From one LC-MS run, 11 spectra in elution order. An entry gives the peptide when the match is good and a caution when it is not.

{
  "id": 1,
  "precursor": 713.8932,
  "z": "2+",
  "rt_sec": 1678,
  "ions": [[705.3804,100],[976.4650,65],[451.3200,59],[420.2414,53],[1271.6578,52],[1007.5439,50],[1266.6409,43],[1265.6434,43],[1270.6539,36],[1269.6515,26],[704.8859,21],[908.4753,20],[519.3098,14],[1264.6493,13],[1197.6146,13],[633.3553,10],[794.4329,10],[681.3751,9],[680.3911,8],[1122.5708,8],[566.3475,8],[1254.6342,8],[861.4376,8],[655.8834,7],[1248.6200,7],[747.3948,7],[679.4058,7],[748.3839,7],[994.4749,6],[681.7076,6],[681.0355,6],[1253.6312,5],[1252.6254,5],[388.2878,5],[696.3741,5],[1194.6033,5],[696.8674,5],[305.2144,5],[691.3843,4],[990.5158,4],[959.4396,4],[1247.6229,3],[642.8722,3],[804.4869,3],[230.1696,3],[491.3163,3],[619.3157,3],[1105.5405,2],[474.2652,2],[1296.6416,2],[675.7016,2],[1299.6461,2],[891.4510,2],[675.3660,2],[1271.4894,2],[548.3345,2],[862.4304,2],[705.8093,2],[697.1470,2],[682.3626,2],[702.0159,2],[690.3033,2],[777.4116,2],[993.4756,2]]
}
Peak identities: 451.3200: y1, 566.3475: y2, 680.3911: y3, 794.4329: y4, 908.4753: y5, 1007.5439: y6, 420.2414: b1, 519.3098: b2, 633.3553: b3, 747.3948: b4, 861.4376: b5, 976.4650: b6, 548.3345: y2-H2O, 777.4116: y4-NH3, 891.4510: y5-NH3, 990.5158: y6-NH3, 959.4396: b6-NH3, 491.3163: a2, 704.8859: prec-H2O++, 705.3804: prec-NH3++, 305.2144: tag ion
Hits: {"[TMTpro]-DVNNNDK[TMTpro]": "85%"}
Molecular formula: C47[13C]14H101N13[15N]4O21
Matched intensity: 55%
Backbone bonds with an ion: 6 of 6

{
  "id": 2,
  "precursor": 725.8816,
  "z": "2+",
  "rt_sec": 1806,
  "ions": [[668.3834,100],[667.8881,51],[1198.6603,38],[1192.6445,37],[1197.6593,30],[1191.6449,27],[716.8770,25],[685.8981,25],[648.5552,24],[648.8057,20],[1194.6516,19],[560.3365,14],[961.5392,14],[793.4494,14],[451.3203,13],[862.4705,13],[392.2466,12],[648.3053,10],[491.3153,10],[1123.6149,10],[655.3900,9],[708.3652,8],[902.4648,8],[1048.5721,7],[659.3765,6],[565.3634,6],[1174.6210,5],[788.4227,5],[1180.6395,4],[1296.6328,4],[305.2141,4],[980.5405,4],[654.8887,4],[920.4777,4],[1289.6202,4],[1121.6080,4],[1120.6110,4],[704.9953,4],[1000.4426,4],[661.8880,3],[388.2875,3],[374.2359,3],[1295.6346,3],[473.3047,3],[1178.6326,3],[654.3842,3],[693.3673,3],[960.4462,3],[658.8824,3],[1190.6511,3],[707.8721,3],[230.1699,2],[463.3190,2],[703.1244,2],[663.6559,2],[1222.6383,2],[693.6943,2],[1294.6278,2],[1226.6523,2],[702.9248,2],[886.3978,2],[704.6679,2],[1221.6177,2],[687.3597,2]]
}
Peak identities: 451.3203: y1, 565.3634: y2, 793.4494: y4, 960.4462: y5, 392.2466: b1, 491.3153: b2, 886.3978: b5, 1000.4426: b6, 862.4705: y5-H3PO4, 961.5392: y6-H3PO4, 473.3047: b2-H2O, 560.3365: b3-H3PO4, 788.4227: b5-H3PO4, 902.4648: b6-H3PO4, 463.3190: a2, 716.8770: prec-H2O++, 305.2141: tag ion
Hits: {"[TMTpro]-SVS[Phospho]NNNK[TMTpro]": "80%"}

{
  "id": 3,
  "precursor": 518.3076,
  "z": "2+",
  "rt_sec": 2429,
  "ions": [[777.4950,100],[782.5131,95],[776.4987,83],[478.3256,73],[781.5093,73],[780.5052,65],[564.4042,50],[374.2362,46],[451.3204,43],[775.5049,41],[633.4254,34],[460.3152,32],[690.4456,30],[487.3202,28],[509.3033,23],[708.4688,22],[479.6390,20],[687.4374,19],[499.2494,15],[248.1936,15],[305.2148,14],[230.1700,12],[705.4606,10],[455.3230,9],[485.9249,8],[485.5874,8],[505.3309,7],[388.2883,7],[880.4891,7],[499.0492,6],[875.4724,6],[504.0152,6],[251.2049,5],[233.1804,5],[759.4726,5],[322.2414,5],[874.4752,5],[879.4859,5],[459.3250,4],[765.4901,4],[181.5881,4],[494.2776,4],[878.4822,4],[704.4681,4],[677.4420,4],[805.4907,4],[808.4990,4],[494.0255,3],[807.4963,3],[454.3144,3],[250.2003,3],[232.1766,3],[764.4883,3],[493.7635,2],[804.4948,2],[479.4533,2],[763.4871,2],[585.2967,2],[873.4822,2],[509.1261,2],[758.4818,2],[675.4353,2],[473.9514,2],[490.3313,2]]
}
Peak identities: -
Hits: unknown

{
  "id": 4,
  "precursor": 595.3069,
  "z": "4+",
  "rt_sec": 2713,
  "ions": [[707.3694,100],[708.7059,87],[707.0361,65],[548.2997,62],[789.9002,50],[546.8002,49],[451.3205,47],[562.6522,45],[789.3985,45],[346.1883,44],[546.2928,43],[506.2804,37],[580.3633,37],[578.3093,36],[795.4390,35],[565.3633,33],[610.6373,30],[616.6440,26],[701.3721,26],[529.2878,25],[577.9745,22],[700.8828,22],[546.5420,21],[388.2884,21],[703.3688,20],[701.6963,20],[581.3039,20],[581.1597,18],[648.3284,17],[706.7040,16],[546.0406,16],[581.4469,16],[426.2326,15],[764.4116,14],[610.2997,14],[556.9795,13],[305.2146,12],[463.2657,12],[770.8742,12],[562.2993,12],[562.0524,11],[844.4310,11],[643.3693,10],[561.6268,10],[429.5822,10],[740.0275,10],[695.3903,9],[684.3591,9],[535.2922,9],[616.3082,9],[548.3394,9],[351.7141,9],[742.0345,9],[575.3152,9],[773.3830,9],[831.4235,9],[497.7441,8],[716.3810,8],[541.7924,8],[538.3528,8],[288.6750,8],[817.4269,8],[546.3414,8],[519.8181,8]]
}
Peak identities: -
Hits: no reliable match

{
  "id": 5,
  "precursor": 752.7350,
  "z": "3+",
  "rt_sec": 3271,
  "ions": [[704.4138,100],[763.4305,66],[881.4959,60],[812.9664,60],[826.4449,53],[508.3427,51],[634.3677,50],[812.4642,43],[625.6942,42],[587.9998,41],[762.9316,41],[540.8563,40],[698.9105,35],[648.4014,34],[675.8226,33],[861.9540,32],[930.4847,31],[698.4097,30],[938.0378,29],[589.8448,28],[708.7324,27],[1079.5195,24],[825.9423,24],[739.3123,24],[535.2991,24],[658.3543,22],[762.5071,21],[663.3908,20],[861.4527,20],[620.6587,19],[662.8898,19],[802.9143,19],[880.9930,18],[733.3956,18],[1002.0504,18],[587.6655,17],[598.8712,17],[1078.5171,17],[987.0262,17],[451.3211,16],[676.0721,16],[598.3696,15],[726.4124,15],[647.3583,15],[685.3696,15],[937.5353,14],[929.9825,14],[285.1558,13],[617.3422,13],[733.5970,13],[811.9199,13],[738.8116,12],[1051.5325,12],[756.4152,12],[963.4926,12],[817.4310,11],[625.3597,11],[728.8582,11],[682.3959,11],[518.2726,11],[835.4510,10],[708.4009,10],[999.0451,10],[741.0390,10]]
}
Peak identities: -
Hits: no confident match

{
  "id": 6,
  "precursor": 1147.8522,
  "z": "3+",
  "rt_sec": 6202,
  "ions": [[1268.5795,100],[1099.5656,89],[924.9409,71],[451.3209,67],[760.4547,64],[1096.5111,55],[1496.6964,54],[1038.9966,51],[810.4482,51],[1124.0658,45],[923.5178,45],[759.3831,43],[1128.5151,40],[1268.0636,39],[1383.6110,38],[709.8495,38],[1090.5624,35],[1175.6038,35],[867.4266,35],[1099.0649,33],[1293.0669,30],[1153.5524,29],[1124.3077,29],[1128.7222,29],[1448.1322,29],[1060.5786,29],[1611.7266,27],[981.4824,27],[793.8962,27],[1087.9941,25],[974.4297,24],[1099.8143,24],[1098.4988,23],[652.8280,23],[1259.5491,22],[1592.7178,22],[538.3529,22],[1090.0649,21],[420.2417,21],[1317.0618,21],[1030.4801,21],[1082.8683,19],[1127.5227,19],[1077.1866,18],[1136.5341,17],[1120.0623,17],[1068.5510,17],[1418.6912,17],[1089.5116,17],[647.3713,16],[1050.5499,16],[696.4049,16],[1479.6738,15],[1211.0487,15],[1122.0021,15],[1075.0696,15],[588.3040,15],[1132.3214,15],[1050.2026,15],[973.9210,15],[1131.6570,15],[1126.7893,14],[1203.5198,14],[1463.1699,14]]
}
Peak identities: -
Hits: none found

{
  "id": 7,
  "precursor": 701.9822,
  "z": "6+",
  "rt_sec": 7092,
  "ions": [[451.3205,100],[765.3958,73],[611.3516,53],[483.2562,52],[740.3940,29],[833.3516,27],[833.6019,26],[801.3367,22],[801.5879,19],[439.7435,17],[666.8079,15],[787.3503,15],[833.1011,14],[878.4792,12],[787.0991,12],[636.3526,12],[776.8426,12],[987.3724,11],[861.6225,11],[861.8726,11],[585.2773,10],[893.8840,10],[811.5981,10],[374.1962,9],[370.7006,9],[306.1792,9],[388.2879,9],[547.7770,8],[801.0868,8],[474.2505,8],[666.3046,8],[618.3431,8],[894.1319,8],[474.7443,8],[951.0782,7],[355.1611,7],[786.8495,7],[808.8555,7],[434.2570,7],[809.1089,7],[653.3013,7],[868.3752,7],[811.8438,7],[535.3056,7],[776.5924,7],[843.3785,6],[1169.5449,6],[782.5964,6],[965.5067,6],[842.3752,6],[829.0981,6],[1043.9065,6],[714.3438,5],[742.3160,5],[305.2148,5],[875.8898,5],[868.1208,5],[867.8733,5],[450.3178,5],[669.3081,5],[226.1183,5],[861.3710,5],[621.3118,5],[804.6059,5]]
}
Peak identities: -
Hits: unknown

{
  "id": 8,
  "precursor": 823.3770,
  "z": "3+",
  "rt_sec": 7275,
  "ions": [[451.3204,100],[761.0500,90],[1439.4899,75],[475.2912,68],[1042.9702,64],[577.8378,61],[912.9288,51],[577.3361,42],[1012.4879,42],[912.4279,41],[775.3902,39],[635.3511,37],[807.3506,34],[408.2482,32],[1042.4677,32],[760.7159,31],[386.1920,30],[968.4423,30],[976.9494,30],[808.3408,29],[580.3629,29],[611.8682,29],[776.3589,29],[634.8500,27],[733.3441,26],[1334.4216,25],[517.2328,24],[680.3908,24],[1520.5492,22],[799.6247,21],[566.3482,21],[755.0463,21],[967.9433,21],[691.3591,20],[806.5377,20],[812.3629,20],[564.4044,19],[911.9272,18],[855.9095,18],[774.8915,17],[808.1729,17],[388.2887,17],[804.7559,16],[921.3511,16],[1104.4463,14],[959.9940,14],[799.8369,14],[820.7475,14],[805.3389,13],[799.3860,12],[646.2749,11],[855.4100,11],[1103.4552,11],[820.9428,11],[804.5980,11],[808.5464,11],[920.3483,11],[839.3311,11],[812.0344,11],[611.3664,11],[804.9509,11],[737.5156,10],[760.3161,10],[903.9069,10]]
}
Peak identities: -
Hits: unknown

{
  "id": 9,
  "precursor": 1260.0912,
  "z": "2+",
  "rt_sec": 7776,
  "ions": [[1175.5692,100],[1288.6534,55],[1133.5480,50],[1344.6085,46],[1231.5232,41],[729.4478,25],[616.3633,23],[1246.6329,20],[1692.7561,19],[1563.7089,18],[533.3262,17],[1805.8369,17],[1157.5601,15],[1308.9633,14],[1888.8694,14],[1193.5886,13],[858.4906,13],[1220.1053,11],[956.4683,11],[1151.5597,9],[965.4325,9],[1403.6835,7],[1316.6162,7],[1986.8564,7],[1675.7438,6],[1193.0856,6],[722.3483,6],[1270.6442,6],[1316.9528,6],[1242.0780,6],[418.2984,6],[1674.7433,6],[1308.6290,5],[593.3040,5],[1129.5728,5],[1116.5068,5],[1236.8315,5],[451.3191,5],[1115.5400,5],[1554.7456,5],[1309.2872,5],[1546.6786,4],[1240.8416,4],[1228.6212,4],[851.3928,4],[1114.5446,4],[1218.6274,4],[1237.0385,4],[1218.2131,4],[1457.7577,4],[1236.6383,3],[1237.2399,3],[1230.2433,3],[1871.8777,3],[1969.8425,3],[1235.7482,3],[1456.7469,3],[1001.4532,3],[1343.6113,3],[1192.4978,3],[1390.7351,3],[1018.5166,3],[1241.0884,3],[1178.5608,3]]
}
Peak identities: -
Hits: unidentified

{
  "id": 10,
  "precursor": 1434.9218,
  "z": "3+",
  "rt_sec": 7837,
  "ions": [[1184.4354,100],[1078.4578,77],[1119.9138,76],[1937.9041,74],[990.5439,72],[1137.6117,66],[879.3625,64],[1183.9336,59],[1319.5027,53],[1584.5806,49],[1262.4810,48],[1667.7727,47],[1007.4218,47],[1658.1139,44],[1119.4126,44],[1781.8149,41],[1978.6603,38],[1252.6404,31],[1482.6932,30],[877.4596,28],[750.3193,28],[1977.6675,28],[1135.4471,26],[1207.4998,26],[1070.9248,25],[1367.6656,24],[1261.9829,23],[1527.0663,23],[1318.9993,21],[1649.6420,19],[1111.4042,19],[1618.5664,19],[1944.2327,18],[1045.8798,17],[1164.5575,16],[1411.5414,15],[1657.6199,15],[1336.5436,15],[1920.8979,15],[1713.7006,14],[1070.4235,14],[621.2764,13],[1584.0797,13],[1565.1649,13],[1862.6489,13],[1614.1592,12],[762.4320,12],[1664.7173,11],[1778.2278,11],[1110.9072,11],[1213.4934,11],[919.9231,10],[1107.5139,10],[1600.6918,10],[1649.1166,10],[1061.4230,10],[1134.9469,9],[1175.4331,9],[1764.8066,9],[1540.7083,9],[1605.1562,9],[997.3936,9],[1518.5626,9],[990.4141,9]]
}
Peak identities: -
Hits: no confident match

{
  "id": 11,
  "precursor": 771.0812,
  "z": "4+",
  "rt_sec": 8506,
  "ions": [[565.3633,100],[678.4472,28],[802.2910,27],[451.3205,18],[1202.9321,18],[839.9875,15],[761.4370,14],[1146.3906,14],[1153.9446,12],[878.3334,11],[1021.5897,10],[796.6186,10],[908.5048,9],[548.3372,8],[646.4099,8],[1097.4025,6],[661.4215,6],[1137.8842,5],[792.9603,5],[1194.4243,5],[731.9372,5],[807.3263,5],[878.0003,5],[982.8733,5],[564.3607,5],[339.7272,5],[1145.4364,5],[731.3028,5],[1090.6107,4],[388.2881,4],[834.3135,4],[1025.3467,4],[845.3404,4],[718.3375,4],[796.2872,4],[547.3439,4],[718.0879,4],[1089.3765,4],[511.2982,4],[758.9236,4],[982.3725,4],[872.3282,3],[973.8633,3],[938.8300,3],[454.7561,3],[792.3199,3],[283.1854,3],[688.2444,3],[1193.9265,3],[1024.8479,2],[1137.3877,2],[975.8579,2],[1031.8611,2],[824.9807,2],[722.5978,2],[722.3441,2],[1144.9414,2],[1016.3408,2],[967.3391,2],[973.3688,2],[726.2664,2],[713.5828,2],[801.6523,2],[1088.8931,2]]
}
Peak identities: -
Hits: no confident match

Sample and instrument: Organism(s): Plasmodium falciparum 3D7. Sample details: strain: 3D7; material: schizonts; treatment: compound 2 for 2 h then washout for 15 min; extract: phosphopeptides (SMOAC TiO2 and Fe-NTA), high pH reversed-phase fraction; tmt mix: PKG-GFP control, pkg T695A and pkg T695E lines (rapamycin treated), 3 biological x 2 technical replicates; fraction: 4. Enzyme: trypsin. Fragmentation was carried out by CID, with Orbitrap Eclipse as the instrument.